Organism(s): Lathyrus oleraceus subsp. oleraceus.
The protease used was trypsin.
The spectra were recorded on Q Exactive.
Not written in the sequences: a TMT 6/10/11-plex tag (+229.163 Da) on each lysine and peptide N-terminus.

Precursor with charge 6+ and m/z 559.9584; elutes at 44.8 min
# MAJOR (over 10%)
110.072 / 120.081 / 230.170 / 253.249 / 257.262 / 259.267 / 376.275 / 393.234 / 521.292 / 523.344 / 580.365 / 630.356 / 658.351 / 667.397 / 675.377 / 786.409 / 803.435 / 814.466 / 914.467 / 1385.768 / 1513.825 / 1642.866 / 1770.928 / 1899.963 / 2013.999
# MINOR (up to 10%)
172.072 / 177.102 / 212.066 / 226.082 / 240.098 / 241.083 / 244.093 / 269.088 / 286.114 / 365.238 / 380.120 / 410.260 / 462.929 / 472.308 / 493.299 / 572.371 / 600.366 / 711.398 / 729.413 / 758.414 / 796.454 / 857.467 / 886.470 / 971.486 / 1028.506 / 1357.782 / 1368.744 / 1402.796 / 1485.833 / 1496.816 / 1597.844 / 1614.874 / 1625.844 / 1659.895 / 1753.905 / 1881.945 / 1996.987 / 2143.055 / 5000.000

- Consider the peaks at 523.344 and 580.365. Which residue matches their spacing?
  The two peaks differ by 57.021; this matches glycine (G), residue mass 57.021.

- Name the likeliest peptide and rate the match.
  YQHQQGGKQEQENEGNNIFSGFK (secure, 99%)

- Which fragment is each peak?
  376.28 is y1 +K; 523.34 is y2 +F; 580.37 is y3 +G; 667.40 is y4 +S; 814.47 is y5 +F; 393.23 is b1 +Y; 521.29 is b2 +Q; 658.35 is b3 +H; 786.41 is b4 +Q; 914.47 is b5 +Q; 971.49 is b6 +G; 1028.51 is b7 +G; 1385.77 is b8 +K; 1513.83 is b9 +Q; 1642.87 is b10 +E; 1770.93 is b11 +Q; 1899.96 is b12 +E; 2014.00 is b13 +N; 2143.06 is b14 +E; 796.45 is y5-H2O; 1368.74 is b8-NH3; 1625.84 is b10-NH3; 1753.91 is b11-NH3; 1881.95 is b12-H2O; 1996.99 is b13-NH3; 365.24 is a1; 493.30 is a2; 630.36 is a3; 758.41 is a4; 886.47 is a5; 1357.78 is a8; 1485.83 is a9; 1614.87 is a10; 172.07 is GN internal; 226.08 is EN-H2O internal; 244.09 is EN internal; 286.11 is GNN internal; 472.31 is GGK internal; 600.37 is QGGK internal; 110.07 is immonium H; 120.08 is immonium F; 230.17 is cleaved tag

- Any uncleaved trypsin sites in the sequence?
  1 skipped, after K8.

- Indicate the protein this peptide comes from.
  Legumin A2 (LEGA2, P15838, Pisum sativum), residues 195 to 217; number of other genes with the same peptide: 4.

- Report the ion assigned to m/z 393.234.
  The ion observed at m/z 393.234 is b1. It represents the first residue (Y), charge 1+.